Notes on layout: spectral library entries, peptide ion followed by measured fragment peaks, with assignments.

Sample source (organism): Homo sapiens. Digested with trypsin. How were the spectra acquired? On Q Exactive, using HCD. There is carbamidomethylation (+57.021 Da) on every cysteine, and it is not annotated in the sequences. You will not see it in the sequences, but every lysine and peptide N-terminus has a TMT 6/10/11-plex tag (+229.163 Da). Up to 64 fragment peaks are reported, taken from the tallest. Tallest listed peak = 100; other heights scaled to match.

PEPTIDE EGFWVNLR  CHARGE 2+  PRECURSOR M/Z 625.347
* mass=120.081 | RelativeIntensity=16 | id=imm(F)
* mass=136.076 | RelativeIntensity=17
* mass=158.093 | RelativeIntensity=8 | id=y1-NH3+
* mass=159.092 | RelativeIntensity=19 | id=imm(W)
* mass=173.149 | RelativeIntensity=8
* mass=175.119 | RelativeIntensity=26 | id=y1+
* mass=176.160 | RelativeIntensity=4
* mass=183.149 | RelativeIntensity=3
* mass=186.153 | RelativeIntensity=4
* mass=188.160 | RelativeIntensity=7
* mass=200.139 | RelativeIntensity=7
* mass=212.103 | RelativeIntensity=3
* mass=230.170 | RelativeIntensity=100 | id=whole tag
* mass=248.181 | RelativeIntensity=89
* mass=271.176 | RelativeIntensity=4 | id=y2-NH3+
* mass=288.202 | RelativeIntensity=4 | id=y2+
* mass=303.223 | RelativeIntensity=8
* mass=307.697 | RelativeIntensity=8
* mass=316.702 | RelativeIntensity=36
* mass=331.218 | RelativeIntensity=17 | id=a1+
* mass=344.214 | RelativeIntensity=13
* mass=359.212 | RelativeIntensity=7 | id=b1+
* mass=365.239 | RelativeIntensity=12
* mass=366.236 | RelativeIntensity=9
* mass=376.276 | RelativeIntensity=45
* mass=385.219 | RelativeIntensity=7 | id=y3-NH3+
* mass=416.235 | RelativeIntensity=6 | id=b2+
* mass=429.303 | RelativeIntensity=4
* mass=433.762 | RelativeIntensity=7
* mass=457.299 | RelativeIntensity=6
* mass=459.240 | RelativeIntensity=4
* mass=464.269 | RelativeIntensity=4
* mass=469.300 | RelativeIntensity=3
* mass=473.328 | RelativeIntensity=8
* mass=475.343 | RelativeIntensity=9
* mass=478.285 | RelativeIntensity=3
* mass=483.297 | RelativeIntensity=4
* mass=515.303 | RelativeIntensity=3
* mass=529.354 | RelativeIntensity=3
* mass=535.305 | RelativeIntensity=11 | id=a3+
* mass=557.384 | RelativeIntensity=6
* mass=562.376 | RelativeIntensity=10
* mass=563.303 | RelativeIntensity=24 | id=b3+
* mass=578.889 | RelativeIntensity=3
* mass=586.340 | RelativeIntensity=18
* mass=610.377 | RelativeIntensity=6
* mass=621.324 | RelativeIntensity=4
* mass=669.374 | RelativeIntensity=3
* mass=687.389 | RelativeIntensity=19 | id=y5+
* mass=698.373 | RelativeIntensity=13
* mass=721.387 | RelativeIntensity=10 | id=a4+
* mass=749.381 | RelativeIntensity=25 | id=b4+
* mass=783.460 | RelativeIntensity=7
* mass=800.470 | RelativeIntensity=3
* mass=811.455 | RelativeIntensity=8
* mass=848.450 | RelativeIntensity=14 | id=b5+
* mass=891.485 | RelativeIntensity=16 | id=y7+
* mass=962.495 | RelativeIntensity=9 | id=b6+
* mass=1020.525 | RelativeIntensity=3
* mass=1091.564 | RelativeIntensity=10
* mass=1092.560 | RelativeIntensity=14
* mass=1094.572 | RelativeIntensity=12
* mass=1095.567 | RelativeIntensity=33
* mass=1096.585 | RelativeIntensity=3
Chance of being right: 99%

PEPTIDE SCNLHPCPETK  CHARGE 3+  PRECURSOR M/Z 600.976
* mass=133.043 | RelativeIntensity=13 | id=imm(C(cam))
* mass=138.055 | RelativeIntensity=5
* mass=158.093 | RelativeIntensity=3
* mass=175.119 | RelativeIntensity=19
* mass=204.087 | RelativeIntensity=5
* mass=227.103 | RelativeIntensity=6 | id=int PE
* mass=230.096 | RelativeIntensity=35 | id=int PC-CO
* mass=230.170 | RelativeIntensity=76 | id=whole tag
* mass=230.182 | RelativeIntensity=3
* mass=235.119 | RelativeIntensity=4 | id=int HP
* mass=248.180 | RelativeIntensity=31
* mass=258.090 | RelativeIntensity=28 | id=int PC
* mass=276.166 | RelativeIntensity=6
* mass=286.131 | RelativeIntensity=4
* mass=317.202 | RelativeIntensity=5 | id=b1+
* mass=331.219 | RelativeIntensity=5
* mass=345.197 | RelativeIntensity=13
* mass=352.212 | RelativeIntensity=5 | id=y4++
* mass=365.240 | RelativeIntensity=3
* mass=376.275 | RelativeIntensity=35 | id=y1+
* mass=388.239 | RelativeIntensity=3
* mass=407.215 | RelativeIntensity=16
* mass=421.211 | RelativeIntensity=7 | id=b5++
* mass=433.297 | RelativeIntensity=7
* mass=452.264 | RelativeIntensity=3
* mass=466.734 | RelativeIntensity=4
* mass=473.255 | RelativeIntensity=35
* mass=477.232 | RelativeIntensity=15 | id=b2+
* mass=477.324 | RelativeIntensity=31 | id=y2+
* mass=480.755 | RelativeIntensity=4 | id=y6++
* mass=534.347 | RelativeIntensity=5
* mass=544.330 | RelativeIntensity=17
* mass=549.757 | RelativeIntensity=5 | id=b7++
* mass=550.354 | RelativeIntensity=5
* mass=563.280 | RelativeIntensity=22 | id=a3+
* mass=569.338 | RelativeIntensity=30
* mass=572.325 | RelativeIntensity=32
* mass=579.315 | RelativeIntensity=6
* mass=588.353 | RelativeIntensity=5 | id=y3-H2O+
* mass=591.275 | RelativeIntensity=73 | id=b3+
* mass=603.204 | RelativeIntensity=4
* mass=606.365 | RelativeIntensity=14 | id=y3+
* mass=671.391 | RelativeIntensity=11
* mass=676.363 | RelativeIntensity=43 | id=a4+
* mass=681.863 | RelativeIntensity=5
* mass=702.418 | RelativeIntensity=4
* mass=703.419 | RelativeIntensity=100 | id=y4+
* mass=704.359 | RelativeIntensity=68 | id=b4+
* mass=725.860 | RelativeIntensity=23
* mass=780.331 | RelativeIntensity=5
* mass=813.425 | RelativeIntensity=29 | id=a5+
* mass=814.418 | RelativeIntensity=7
* mass=822.454 | RelativeIntensity=4
* mass=827.402 | RelativeIntensity=7
* mass=827.830 | RelativeIntensity=5
* mass=827.903 | RelativeIntensity=22
* mass=841.420 | RelativeIntensity=20 | id=b5+
* mass=874.413 | RelativeIntensity=4
* mass=960.503 | RelativeIntensity=22 | id=y6+
* mass=1042.529 | RelativeIntensity=6
* mass=1106.516 | RelativeIntensity=6
* mass=1327.589 | RelativeIntensity=5
* mass=1549.602 | RelativeIntensity=5
* mass=1552.117 | RelativeIntensity=5
Chance of being right: 99%

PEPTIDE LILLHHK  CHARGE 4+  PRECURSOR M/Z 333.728
* mass=120.057 | RelativeIntensity=2
* mass=138.066 | RelativeIntensity=1
* mass=156.077 | RelativeIntensity=4
* mass=166.061 | RelativeIntensity=9
* mass=173.149 | RelativeIntensity=3
* mass=176.159 | RelativeIntensity=3
* mass=178.134 | RelativeIntensity=6
* mass=186.153 | RelativeIntensity=3
* mass=188.159 | RelativeIntensity=4
* mass=198.034 | RelativeIntensity=4
* mass=199.180 | RelativeIntensity=3
* mass=202.109 | RelativeIntensity=3
* mass=205.988 | RelativeIntensity=4
* mass=214.675 | RelativeIntensity=2
* mass=216.044 | RelativeIntensity=4
* mass=223.155 | RelativeIntensity=6 | id=int LH-CO
* mass=227.036 | RelativeIntensity=1
* mass=229.167 | RelativeIntensity=3
* mass=229.186 | RelativeIntensity=2
* mass=230.170 | RelativeIntensity=96 | id=whole tag
* mass=232.039 | RelativeIntensity=1
* mass=234.123 | RelativeIntensity=10
* mass=234.168 | RelativeIntensity=1
* mass=245.047 | RelativeIntensity=1
* mass=247.130 | RelativeIntensity=3 | id=int HH-CO
* mass=247.196 | RelativeIntensity=6
* mass=248.165 | RelativeIntensity=2 | id=y6++++
* mass=248.180 | RelativeIntensity=2
* mass=251.150 | RelativeIntensity=23 | id=int LH
* mass=256.670 | RelativeIntensity=3
* mass=257.170 | RelativeIntensity=40 | id=y2++
* mass=258.099 | RelativeIntensity=5
* mass=275.125 | RelativeIntensity=8 | id=int HH
* mass=299.061 | RelativeIntensity=3
* mass=300.931 | RelativeIntensity=3
* mass=307.690 | RelativeIntensity=3
* mass=308.180 | RelativeIntensity=4
* mass=315.259 | RelativeIntensity=48 | id=a1+
* mass=318.942 | RelativeIntensity=1
* mass=325.700 | RelativeIntensity=38 | id=y3++
* mass=330.692 | RelativeIntensity=4
* mass=342.251 | RelativeIntensity=2
* mass=342.270 | RelativeIntensity=3
* mass=343.254 | RelativeIntensity=100 | id=b1+
* mass=346.223 | RelativeIntensity=5
* mass=359.216 | RelativeIntensity=3
* mass=360.280 | RelativeIntensity=12
* mass=364.234 | RelativeIntensity=8 | id=int LLH
* mass=364.723 | RelativeIntensity=6
* mass=370.198 | RelativeIntensity=3
* mass=376.275 | RelativeIntensity=56 | id=y1+
* mass=382.243 | RelativeIntensity=5 | id=y4++
* mass=386.260 | RelativeIntensity=3
* mass=388.208 | RelativeIntensity=1 | id=int LHH
* mass=428.343 | RelativeIntensity=7 | id=a2+
* mass=438.784 | RelativeIntensity=7 | id=y5++
* mass=456.338 | RelativeIntensity=37 | id=b2+
* mass=495.323 | RelativeIntensity=4 | id=y6++
* mass=512.333 | RelativeIntensity=3
* mass=513.334 | RelativeIntensity=78 | id=y2+
* mass=513.375 | RelativeIntensity=1
* mass=569.421 | RelativeIntensity=3 | id=b3+
* mass=650.392 | RelativeIntensity=3 | id=y3+
Chance of being right: 99%